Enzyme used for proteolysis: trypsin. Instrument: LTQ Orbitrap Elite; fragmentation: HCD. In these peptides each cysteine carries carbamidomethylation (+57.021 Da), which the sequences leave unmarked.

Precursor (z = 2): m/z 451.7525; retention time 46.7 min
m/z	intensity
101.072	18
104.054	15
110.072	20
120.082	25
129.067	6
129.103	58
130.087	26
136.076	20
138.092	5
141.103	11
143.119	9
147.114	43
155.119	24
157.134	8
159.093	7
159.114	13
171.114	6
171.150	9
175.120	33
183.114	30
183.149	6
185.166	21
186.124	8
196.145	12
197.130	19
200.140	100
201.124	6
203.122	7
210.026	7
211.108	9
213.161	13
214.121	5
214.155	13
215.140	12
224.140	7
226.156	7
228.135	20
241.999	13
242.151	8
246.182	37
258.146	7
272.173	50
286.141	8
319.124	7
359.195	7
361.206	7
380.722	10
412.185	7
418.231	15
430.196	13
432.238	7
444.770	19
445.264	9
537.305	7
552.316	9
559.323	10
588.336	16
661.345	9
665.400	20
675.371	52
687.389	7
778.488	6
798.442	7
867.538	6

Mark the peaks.
mz,ion
129.103,y1-H2O
130.087,y1-NH3
147.114,y1
200.140,a2
211.108,b2-NH3
228.135,b2
246.182,y2
258.146,int(LSG)
286.141,int(LGD)
361.206,y3
418.231,y4
588.336,y6
675.371,y7

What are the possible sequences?
NLSGLGDVK
Posterior probability: 99%

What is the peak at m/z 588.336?
What appears at m/z 588.336 is y6, namely the last 6 residues (GLGDVK), charge 1+.

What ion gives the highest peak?
The peak at m/z 200.140 comes from a2, that is, the first 2 residues (NL), charge 1+, minus CO.

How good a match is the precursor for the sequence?
Calculated m/z 451.7507 implies an error of +3.9 ppm.